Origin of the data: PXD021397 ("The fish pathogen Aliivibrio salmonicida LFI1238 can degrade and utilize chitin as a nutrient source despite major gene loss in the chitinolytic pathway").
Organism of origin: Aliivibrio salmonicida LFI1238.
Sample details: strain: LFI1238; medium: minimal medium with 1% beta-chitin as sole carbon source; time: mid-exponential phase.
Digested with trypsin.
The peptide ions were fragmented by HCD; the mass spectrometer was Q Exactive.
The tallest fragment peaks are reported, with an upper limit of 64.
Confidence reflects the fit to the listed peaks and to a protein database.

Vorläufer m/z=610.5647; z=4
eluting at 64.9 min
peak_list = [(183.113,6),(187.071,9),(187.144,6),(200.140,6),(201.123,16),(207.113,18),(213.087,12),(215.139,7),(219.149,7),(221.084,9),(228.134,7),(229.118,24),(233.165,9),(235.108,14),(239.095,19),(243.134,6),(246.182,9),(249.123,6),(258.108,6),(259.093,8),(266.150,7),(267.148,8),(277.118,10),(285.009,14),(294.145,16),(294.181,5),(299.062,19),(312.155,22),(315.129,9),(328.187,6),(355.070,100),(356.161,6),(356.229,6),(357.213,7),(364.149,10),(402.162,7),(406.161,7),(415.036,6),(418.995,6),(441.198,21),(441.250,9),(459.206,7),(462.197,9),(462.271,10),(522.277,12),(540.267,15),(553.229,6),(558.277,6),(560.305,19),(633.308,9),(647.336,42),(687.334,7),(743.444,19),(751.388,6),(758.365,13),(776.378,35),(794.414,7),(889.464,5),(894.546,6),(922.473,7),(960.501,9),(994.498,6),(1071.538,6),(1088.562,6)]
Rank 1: ETVEVFFEEIKQALESGEQVK (confident)
Chemical formula: C109H171N25O38
Calculated monoisotopic mass: 2438.2217 Da
Intensity explained: 37%
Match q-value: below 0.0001
From protein: Integration host factor subunit alpha (ihfA, B6EN06)
Location: 25-45
Neutral mass: 2438.230 Da
Order not shown by the fragments: E1-E4, E8-K11, G17-Q19, V20-K21
Marked peaks: 213.09 [b2-H2O+] | 246.18 [y2+] | 312.16 [b3-H2O+] | 315.13 [internal GEQ] | 328.19 [internal VEV] | 356.23 [y3-H2O+] | 357.21 [y3-NH3+] | 402.16 [internal SGEQ] | 406.16 [internal FEE] | 441.20 [b4-H2O+] | 459.21 [b4+] | 540.27 [b5-H2O+] | 553.23 [internal FFEE] | 558.28 [b5+] | 560.31 [y5+] | 647.34 [y6+] | 687.33 [b6-H2O+] | 758.37 [y7-H2O+] | 776.38 [y7+] | 794.41 [y14++] | 889.46 [y8+] | 960.50 [y9+] | 1071.54 [y10-NH3+] | 1088.56 [y10+]